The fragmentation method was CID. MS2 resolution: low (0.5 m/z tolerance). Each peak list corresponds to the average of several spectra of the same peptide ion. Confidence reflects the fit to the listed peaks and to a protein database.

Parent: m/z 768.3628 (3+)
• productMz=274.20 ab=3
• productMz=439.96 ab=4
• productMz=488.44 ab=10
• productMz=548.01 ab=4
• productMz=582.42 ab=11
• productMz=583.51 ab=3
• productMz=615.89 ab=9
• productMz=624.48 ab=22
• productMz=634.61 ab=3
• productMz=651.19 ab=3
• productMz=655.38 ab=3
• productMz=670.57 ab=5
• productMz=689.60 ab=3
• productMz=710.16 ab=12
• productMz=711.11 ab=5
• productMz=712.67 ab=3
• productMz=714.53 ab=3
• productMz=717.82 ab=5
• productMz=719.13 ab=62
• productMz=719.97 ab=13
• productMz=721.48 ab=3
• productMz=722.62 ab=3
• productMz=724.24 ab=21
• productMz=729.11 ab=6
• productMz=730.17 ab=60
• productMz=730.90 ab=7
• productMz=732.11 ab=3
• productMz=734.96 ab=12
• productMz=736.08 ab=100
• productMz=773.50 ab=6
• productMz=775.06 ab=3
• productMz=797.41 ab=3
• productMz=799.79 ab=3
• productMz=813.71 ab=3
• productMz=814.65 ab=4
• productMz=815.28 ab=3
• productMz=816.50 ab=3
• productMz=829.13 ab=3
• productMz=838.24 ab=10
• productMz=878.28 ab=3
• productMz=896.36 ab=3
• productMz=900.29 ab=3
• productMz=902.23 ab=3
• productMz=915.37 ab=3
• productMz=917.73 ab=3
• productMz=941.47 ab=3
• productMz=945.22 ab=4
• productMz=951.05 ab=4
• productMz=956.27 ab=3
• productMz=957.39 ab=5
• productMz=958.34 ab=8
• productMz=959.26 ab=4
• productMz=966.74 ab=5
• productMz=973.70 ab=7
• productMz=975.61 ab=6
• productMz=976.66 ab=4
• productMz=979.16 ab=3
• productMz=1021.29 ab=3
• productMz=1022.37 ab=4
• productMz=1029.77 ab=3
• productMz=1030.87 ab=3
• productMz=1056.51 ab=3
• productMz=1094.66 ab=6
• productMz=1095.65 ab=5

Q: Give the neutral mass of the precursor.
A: It comes to 2302.067 Da, via (m/z − 1.00728) × 3.

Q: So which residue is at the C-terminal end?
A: Lysine (K).

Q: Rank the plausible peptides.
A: C(+57.02)IEKES(+79.97)NDGNTPHASPLIIK
P(correct): 90%
Other possibilities: C(+57.02)IEKESNDGNT(+79.97)PHASPLIIK (prob. 10%)
Too few site-determining ions to place the modification firmly.

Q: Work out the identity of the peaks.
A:
b2: 274.20
y9 2+: 488.44
y12 2+: 624.48
y6: 670.57
y14-H2O 2+: 730.17
precursor-H3PO4 3+: 736.08
y16-H3PO4 2+: 838.24
b7: 941.47
y17 2+: 951.05
b8-H3PO4: 958.34
b8-H3PO4 M+1: 959.26
b18-H3PO4 2+: 973.70
y9: 975.61
y9 M+1: 976.66
b8: 1056.51

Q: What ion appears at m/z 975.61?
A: m/z 975.61 corresponds to y9, i.e. the last 9 residues (PHASPLIIK), charge 1+.

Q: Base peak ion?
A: The peak at m/z 736.08 is the ion precursor-H3PO4 3+, which here means the whole peptide after loss of phosphoric acid.

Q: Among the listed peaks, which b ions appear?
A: b2, b7 and b8.

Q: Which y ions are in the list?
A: y6, y9, y12 and y17.